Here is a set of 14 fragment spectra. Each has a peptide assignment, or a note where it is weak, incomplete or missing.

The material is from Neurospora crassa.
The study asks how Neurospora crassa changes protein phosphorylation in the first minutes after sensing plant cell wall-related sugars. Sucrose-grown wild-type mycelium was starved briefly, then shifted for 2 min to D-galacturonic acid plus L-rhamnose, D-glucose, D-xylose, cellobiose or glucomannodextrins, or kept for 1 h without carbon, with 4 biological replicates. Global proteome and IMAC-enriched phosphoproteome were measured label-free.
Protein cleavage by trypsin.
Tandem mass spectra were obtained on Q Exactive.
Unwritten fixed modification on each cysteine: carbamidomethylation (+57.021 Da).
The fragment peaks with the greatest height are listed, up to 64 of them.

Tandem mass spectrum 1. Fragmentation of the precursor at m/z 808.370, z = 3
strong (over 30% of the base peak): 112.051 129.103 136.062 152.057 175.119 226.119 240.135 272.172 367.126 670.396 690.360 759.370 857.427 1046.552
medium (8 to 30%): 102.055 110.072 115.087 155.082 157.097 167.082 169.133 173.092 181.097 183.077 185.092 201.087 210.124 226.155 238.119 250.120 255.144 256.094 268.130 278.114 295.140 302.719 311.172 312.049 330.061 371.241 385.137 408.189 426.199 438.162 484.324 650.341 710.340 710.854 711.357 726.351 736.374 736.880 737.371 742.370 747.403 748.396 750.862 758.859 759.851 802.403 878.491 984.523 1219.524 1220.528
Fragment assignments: no assignments
First choice: no reliable match

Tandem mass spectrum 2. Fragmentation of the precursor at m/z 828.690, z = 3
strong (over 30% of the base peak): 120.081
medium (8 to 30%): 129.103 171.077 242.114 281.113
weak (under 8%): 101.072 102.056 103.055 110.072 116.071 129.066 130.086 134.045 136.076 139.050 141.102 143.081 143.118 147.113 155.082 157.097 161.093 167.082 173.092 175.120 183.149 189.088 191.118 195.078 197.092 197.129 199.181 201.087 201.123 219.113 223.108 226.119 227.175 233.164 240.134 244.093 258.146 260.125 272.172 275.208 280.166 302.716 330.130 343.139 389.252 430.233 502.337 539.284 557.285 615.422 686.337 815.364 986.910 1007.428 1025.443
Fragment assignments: no assignments
First choice: no reliable match

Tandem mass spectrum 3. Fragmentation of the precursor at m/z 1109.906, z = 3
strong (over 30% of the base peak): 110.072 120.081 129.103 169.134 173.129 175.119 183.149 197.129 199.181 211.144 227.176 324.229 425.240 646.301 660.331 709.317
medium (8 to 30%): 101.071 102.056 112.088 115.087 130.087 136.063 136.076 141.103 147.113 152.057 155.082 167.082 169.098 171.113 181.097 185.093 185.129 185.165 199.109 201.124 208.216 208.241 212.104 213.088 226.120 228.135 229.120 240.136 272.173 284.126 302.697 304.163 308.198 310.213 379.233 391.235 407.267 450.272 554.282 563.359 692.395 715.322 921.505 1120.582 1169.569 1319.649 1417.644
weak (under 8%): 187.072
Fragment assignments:
- y1, 175.119
- y2, 304.163
- y5, 646.301
- y12, 1417.644
- y12 2+, 709.317
- y22 2+, 1169.569
- b2, 227.176
- b3, 324.229
- y6-H3PO4, 715.322
- y12-H3PO4, 1319.649
- y12-H3PO4 2+, 660.331
- y22-H3PO4 2+, 1120.582
- a2, 199.181
- AAP internal, 240.136
- PLP internal, 308.198
- LPV internal, 310.213
- PPLA internal, 379.233
- PLPV internal, 407.267
- PVID internal, 425.240
- PPLAA internal, 450.272
- PVIDE internal, 554.282
- PPLAAI internal, 563.359
- immonium Q, 101.071
- immonium E, 102.056
- immonium R-NH3, 112.088
First choice: LLPLPVIDEPPLAAIESAAPPQGPKS(ph)PMNER
Assignment confidence: high, 90%

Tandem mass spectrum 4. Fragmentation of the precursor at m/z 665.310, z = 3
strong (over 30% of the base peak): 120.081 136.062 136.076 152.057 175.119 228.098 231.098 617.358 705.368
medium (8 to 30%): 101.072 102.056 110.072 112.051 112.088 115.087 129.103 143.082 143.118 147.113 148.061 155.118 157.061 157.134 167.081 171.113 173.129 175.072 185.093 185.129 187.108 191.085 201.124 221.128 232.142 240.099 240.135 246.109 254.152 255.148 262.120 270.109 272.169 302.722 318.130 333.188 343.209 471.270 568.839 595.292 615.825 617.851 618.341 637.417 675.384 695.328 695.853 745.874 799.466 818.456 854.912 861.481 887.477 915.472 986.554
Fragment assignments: no assignments
First choice: no confident match

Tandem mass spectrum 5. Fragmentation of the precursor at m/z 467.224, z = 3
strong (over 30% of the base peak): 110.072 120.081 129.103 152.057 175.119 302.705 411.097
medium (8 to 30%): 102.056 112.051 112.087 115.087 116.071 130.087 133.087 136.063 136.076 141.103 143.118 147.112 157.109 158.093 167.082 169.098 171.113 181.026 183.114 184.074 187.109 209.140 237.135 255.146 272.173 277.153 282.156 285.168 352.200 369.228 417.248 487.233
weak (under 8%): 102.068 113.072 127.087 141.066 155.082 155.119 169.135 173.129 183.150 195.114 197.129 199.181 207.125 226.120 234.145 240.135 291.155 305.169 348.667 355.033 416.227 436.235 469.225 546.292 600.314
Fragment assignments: no assignments
First choice: unidentified

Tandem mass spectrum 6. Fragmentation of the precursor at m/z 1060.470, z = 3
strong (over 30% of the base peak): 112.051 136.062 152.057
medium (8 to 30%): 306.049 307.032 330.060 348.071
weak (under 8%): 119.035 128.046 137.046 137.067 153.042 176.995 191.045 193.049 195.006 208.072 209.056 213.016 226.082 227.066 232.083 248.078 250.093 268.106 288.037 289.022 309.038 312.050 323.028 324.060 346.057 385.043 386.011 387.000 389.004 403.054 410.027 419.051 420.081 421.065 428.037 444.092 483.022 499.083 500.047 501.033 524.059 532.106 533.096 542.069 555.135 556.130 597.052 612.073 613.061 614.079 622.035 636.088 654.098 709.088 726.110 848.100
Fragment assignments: no assignments
First choice: not identified

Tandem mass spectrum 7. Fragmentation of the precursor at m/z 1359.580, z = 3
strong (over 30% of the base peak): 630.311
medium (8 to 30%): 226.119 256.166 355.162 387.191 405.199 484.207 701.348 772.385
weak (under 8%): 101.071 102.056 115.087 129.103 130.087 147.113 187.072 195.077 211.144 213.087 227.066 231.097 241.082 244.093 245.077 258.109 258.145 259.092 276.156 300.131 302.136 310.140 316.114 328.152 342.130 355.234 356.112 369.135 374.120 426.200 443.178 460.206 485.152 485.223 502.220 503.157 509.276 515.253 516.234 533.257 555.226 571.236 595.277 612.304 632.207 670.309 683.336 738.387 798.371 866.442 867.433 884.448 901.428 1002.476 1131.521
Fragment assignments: no assignments
First choice: none found

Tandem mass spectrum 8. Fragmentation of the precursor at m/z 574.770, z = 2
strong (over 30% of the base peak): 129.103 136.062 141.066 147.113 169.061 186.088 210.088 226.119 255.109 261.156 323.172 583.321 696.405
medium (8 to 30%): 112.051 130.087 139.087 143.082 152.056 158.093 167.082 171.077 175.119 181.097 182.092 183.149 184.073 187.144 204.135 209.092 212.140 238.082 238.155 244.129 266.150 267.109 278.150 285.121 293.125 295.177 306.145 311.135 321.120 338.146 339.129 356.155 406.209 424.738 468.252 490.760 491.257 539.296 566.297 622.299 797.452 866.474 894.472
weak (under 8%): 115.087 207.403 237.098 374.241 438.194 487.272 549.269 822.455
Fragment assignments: no assignments
First choice: unassigned

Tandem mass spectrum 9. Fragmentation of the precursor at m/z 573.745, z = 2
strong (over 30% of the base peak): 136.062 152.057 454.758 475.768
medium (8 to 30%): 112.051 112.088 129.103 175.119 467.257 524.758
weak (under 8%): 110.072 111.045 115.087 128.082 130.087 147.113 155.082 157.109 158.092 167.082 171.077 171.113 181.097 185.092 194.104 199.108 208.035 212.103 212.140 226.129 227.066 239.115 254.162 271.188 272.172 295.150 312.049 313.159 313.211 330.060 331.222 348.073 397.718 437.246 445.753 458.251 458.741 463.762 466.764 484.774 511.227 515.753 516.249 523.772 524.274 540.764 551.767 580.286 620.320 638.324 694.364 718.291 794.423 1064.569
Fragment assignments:
- y1, 175.119
- y2, 272.172
- y1-H2O, 157.109
- y1-NH3, 158.092
- y2-H2O, 254.162
- p-H3PO4 2+, 524.758
- immonium R-NH3, 112.088
First choice: RDRS(ph)LS(ph)PR
Assignment confidence: very low, 30%

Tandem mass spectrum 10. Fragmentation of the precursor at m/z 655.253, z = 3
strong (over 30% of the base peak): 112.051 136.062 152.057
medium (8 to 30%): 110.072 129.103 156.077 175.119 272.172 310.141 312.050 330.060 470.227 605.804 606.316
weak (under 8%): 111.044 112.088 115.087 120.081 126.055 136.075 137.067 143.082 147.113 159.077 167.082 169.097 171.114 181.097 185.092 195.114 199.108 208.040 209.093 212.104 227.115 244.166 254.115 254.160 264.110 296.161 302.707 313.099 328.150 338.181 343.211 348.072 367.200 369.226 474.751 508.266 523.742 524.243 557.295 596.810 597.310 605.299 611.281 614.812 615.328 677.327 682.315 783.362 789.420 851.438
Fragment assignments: no assignments
First choice: not identified

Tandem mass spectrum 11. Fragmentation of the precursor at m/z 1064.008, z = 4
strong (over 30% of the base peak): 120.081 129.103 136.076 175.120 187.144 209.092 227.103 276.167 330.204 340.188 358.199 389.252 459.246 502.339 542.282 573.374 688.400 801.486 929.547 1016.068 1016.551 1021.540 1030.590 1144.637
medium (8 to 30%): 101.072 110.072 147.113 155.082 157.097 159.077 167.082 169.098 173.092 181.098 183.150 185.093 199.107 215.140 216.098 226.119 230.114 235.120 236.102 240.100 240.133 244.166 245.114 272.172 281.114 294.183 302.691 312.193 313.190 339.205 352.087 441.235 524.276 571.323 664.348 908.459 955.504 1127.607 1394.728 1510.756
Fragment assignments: no assignments
First choice: unidentified

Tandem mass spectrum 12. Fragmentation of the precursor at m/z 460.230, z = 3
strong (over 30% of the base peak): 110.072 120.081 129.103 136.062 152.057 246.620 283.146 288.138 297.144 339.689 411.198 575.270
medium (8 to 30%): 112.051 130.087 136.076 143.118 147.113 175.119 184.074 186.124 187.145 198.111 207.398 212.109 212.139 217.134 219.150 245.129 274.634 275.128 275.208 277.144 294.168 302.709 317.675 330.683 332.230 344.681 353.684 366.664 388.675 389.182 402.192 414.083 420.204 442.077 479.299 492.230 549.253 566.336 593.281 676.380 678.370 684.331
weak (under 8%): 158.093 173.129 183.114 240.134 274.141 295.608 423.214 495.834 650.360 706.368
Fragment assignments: no assignments
First choice: unidentified

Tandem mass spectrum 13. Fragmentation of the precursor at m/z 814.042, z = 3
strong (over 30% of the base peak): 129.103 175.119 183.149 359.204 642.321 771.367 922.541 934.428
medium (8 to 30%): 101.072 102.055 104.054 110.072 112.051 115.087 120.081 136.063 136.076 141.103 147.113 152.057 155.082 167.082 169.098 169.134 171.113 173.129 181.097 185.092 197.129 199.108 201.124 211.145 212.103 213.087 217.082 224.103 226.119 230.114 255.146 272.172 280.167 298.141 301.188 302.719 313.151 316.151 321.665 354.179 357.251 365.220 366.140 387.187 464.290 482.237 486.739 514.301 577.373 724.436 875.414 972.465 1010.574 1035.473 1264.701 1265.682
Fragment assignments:
- y1, 175.119
- y2, 272.172
- y3, 359.204
- y6, 642.321
- y6 2+, 321.665
- y7, 771.367
- y8, 934.428
- y9, 1035.473
- y2-NH3, 255.146
- y6-NH3 2+, 313.151
- b2-NH3, 199.108
- EPA internal, 298.141
- immonium Q, 101.072
- immonium E, 102.055
- immonium Y, 136.076
First choice: KSSIVS(ph)ITTVT(ph)QTYEPADSPR
Assignment confidence: very low, 20%
Other contenders: KSSIVS(ph)ITT(ph)VTQTYEPADSPR (very low, 10%); KSSIVSIT(ph)TVT(ph)QTYEPADSPR (very low, 10%); KSS(ph)IVSITTVT(ph)QTYEPADSPR (very low, 5%)

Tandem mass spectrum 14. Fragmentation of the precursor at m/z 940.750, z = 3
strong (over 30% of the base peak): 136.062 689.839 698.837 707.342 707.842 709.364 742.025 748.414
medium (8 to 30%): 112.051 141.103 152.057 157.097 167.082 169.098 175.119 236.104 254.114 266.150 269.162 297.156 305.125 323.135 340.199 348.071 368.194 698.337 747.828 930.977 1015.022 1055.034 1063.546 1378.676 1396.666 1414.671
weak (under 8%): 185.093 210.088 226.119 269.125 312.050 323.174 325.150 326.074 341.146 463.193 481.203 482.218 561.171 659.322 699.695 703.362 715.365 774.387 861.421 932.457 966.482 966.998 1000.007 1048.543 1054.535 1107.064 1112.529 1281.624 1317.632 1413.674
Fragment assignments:
- y1, 175.119
- y8, 748.414
- y14, 1413.674
- y14 2+, 707.342
- y24 2+, 1112.529
- b3, 326.074
- y14-H2O 2+, 698.337
- y21-H3PO4 2+, 930.977
- y22-H3PO4 2+, 966.482
- y23-H3PO4 2+, 1015.022
- y24-H3PO4 2+, 1063.546
- y25-H3PO4 2+, 1107.064
- b4-H3PO4, 325.150
- PAG internal, 226.119
- PPA internal, 266.150
- PPAG internal, 323.174
First choice: ASS(ph)PSSPPAGGSTGVSSARPSS(ph)PPPPGGAR
Assignment confidence: very low, 35%
Other contenders: ASS(ph)PSSPPAGGSTGVSSARPS(ph)SPPPPGGAR (very low, 10%); AS(ph)SPSSPPAGGSTGVSSARPSS(ph)PPPPGGAR (very low, 10%); ASS(ph)PSSPPAGGSTGVSS(ph)ARPSSPPPPGGAR (very low, 5%)